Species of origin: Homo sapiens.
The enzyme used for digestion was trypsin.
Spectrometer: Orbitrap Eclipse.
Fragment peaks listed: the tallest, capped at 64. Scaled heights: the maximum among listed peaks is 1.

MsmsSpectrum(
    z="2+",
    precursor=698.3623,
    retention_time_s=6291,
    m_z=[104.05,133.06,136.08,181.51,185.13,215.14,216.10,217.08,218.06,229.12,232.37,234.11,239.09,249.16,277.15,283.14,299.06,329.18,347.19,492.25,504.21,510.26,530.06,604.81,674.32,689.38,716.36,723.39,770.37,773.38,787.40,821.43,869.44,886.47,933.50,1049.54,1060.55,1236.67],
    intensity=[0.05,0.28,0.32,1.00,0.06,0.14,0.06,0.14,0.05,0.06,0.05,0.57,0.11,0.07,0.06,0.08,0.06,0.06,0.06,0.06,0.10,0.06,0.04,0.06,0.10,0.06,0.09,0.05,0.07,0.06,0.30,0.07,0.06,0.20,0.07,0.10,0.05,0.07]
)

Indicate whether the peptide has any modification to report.
Modified: yes (oxidation on M4).

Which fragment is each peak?
104.05 (Imm-M); 133.06 (y1); 136.08 (Imm-Y); 215.14 (int. LT); 216.10 (y2-H2O); 217.08 (y2-NH3); 234.11 (y2); 249.16 (int. YL-CO); 277.15 (int. YL); 329.18 (y3-H2O); 347.19 (y3); 492.25 (y4-H2O); 504.21 (int. LM[+15.9949]EN); 510.26 (y4); 674.32 (b6); 770.37 (b7-NH3); 787.40 (b7); 869.44 (b8-NH3); 886.47 (b8); 1049.54 (b9)

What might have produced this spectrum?
  AVLM[+15.9949]ENIVYLTN [secure, 99%]